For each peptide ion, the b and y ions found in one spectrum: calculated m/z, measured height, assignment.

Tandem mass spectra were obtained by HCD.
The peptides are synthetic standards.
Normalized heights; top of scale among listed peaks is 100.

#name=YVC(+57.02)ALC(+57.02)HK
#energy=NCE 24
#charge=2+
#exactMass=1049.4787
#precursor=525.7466
147.113(3) <y1>
263.139(34) <b2>
284.172(4) <y2>
394.681(52) <y6^2+>
423.170(12) <b3>
444.215(18) <y7^2+>
494.207(3) <b4>
557.286(10) <y4>
607.291(2) <b5>
628.324(20) <y5>
788.354(100) <y6>
887.423(6) <y7>
904.380(2) <b7>

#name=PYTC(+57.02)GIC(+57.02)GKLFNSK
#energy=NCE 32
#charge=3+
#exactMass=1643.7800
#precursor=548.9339
147.113(27) <y1>
234.145(23) <y2>
261.123(39) <b2>
348.188(17) <y3>
362.171(13) <b3>
477.247(20) <y8^2+>
495.256(27) <y4>
562.300(21) <y10^2+>
579.223(6) <b5>
608.340(33) <y5>
642.315(52) <y11^2+>
692.307(7) <b6>
692.839(100) <y12^2+>
736.435(6) <y6>
774.371(60) <y13^2+>
793.457(39) <y7>
953.487(66) <y8>
1066.571(12) <y9>
1123.593(35) <y10>
1283.624(7) <y11>

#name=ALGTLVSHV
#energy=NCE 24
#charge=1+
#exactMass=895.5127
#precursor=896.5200
255.145(34) <y2>
342.177(100) <y3>
441.246(32) <y4>
456.282(10) <b5>
555.350(20) <b6>
642.382(15) <b7>
712.399(23) <y7>
779.441(59) <b8>

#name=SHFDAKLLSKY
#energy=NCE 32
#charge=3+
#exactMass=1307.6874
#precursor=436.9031
182.081(22) <y1>
199.108(1) <y3^2+>
225.098(100) <b2>
310.176(20) <y2>
372.167(22) <b3>
376.239(4) <y6^2+>
397.208(29) <y3>
400.208(4) <b7^2+>
411.758(8) <y7^2+>
456.751(1) <b8^2+>
487.194(43) <b4>
510.292(25) <y4>
542.805(4) <y9^2+>
558.231(21) <b5>
623.376(18) <y5>
686.326(7) <b6>
751.471(2) <y6>
799.410(3) <b7>
822.508(1) <y7>
912.494(1) <b8>
937.535(2) <y8>

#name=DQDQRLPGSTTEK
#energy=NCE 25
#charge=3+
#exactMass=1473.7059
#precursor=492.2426
147.113(2) <y1>
244.093(17) <b2>
322.143(12) <b5^2+>
359.120(3) <b3>
360.182(22) <y7^2+>
377.203(1) <y3>
378.685(4) <b6^2+>
478.251(2) <y4>
494.775(8) <y9^2+>
558.804(32) <y10^2+>
565.283(3) <y5>
616.318(100) <y11^2+>
622.304(12) <y6>
643.279(11) <b5>
719.357(39) <y7>
756.363(7) <b6>

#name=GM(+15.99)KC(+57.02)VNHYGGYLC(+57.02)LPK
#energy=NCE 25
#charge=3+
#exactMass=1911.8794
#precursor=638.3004
147.113(2) <y1>
205.064(12) <b2>
244.166(44) <y2>
422.184(46) <b7^2+>
503.715(60) <b8^2+>
517.280(4) <y4>
532.226(4) <b9^2+>
535.771(8) <y9^2+>
560.737(2) <b10^2+>
604.300(16) <y10^2+>
630.364(8) <y5>
642.268(8) <b11^2+>
661.322(8) <y11^2+>
698.810(4) <b12^2+>
706.301(6) <b6>
710.856(8) <y12^2+>
778.826(16) <b13^2+>
790.871(50) <y13^2+>
793.428(4) <y6>
835.368(34) <b14^2+>
843.360(8) <b7>
850.449(10) <y7>
854.919(60) <y14^2+>
907.471(100) <y8>
1070.534(28) <y9>

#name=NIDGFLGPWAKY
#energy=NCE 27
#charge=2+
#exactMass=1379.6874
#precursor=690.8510
182.081(3) <y1>
228.134(39) <b2>
310.176(17) <y2>
343.161(10) <b3>
381.213(9) <y3>
400.183(6) <b4>
547.251(11) <b5>
567.293(2) <y4>
633.830(2) <y11^2+>
660.335(6) <b6>
664.345(16) <y5>
717.357(2) <b7>
721.367(43) <y6>
834.451(25) <y7>
981.519(7) <y8>
1000.489(1) <b9>
1038.541(26) <y9>
1071.526(4) <b10>
1153.568(100) <y10>

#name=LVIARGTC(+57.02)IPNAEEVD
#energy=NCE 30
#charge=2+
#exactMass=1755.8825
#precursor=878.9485
134.045(6) <y1>
213.160(8) <b2>
233.113(9) <y2>
326.244(2) <b3>
362.156(2) <y3>
436.245(2) <b8^2+>
492.787(2) <b9^2+>
541.313(1) <b10^2+>
553.382(4) <b5>
598.334(4) <b11^2+>
633.853(15) <b12^2+>
698.374(4) <b13^2+>
711.451(4) <b7>
762.896(2) <b14^2+>
773.331(21) <y7>
871.482(17) <b8>
984.566(100) <b9>
1081.619(2) <b10>
1195.662(9) <b11>
1266.699(8) <b12>
1395.741(11) <b13>
1524.784(10) <b14>

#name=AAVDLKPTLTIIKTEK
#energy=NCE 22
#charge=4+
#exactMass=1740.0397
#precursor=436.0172
143.081(15) <b2>
147.113(1) <y1>
242.150(2) <b3>
309.695(2) <y5^2+>
357.177(3) <b4>
366.237(1) <y6^2+>
377.203(1) <y3>
381.904(2) <y10^3+>
416.761(3) <y7^2+>
462.297(12) <y12^3+>
500.640(25) <y13^3+>
505.298(2) <y4>
533.662(100) <y14^3+>
557.341(36) <y15^3+>
572.353(19) <y10^2+>
618.382(5) <y5>
636.400(2) <y11^2+>
692.942(2) <y12^2+>
731.466(2) <y6>
750.456(5) <y13^2+>
832.514(2) <y7>

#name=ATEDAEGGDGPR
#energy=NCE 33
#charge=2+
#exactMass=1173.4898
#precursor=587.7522
173.092(42) <b2>
175.119(7) <y1>
272.172(9) <y2>
329.193(73) <y3>
417.162(10) <b4>
488.199(7) <b5>
501.242(14) <y5>
558.263(100) <y6>
687.306(73) <y7>
758.343(59) <y8>
873.370(89) <y9>
1002.412(62) <y10>